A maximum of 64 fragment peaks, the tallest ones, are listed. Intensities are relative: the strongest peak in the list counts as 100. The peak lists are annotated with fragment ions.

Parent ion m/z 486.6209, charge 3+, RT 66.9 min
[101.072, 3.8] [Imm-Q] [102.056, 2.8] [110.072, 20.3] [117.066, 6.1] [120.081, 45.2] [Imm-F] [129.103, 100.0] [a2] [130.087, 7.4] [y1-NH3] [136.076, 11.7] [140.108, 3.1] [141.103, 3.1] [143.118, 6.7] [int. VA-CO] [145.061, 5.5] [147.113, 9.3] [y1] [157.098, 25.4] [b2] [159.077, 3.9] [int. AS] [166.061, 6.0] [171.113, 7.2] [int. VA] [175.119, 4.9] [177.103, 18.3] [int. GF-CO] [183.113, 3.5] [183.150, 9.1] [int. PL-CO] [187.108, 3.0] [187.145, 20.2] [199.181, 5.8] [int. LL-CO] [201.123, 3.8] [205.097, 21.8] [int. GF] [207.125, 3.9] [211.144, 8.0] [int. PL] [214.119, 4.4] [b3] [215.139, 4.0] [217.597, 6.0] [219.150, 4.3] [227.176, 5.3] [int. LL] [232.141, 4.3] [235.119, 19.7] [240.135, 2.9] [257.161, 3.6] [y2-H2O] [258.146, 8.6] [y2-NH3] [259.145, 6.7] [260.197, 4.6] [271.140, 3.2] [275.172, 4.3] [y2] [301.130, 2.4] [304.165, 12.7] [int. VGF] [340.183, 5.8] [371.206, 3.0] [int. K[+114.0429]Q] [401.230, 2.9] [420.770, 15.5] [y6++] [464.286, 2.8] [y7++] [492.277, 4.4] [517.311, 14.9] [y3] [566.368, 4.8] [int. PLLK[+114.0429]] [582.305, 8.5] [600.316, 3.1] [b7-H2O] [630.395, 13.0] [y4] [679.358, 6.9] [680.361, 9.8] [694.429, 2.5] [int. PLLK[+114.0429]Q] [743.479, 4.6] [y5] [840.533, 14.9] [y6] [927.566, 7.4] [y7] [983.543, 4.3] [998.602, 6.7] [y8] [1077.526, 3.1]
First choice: GVGFVASPLLK[+114.0429]QK
Assignment confidence: 99%
Other candidates: none close
PTMs: a diglycine remnant of ubiquitin on K11
Formula: C67H112N18O18
Explained intensity: 67%
Bonds covered: 10 of 12
Taxon: Homo sapiens
Neutral mass: 1456.841 Da
Order not fixed by the main ion series: G1-V2, F4-V5

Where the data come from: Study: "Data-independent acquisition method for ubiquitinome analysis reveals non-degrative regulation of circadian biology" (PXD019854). The sample originates from Homo sapiens. Sample details: strain: U2OS; material: cells; treatment: MG132 (proteasome inhibitor); dose: 10 µM; time: 4 h; medium: DMEM with 10% fetal bovine serum; extract: diGly (K-ε-GG) antibody enrichment; fraction: pool P2. Digestion protease: trypsin. Spectra were acquired by HCD fragmentation; the instrument was Q Exactive.